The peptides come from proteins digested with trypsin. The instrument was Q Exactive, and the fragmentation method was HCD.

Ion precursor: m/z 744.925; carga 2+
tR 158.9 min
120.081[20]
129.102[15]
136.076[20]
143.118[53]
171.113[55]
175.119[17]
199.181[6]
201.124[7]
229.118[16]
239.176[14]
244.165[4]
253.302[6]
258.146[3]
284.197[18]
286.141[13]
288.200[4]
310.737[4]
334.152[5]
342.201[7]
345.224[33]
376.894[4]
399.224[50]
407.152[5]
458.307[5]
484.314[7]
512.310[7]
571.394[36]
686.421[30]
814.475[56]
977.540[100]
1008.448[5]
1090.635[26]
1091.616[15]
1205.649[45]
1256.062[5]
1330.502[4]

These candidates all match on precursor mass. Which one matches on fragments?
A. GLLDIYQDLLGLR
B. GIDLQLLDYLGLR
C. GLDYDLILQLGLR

Answer: A
The counts of b and y ions that match are 14 for A, 8 for B and 6 for C.

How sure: high
Fragment ions: imm(Y) = 136.076; a2 = 143.118; b2 = 171.113; y1 = 175.119; internal LD-CO = 201.124; internal LD = 229.118; b3 = 284.197; y2 = 288.200; internal LLD = 342.201; y3 = 345.224; b4 = 399.224; internal YQD = 407.152; y4 = 458.307; a5 = 484.314; b5 = 512.310; y5 = 571.394; y6 = 686.421; y7 = 814.475; y8 = 977.540; y9 = 1090.635; y10 = 1205.649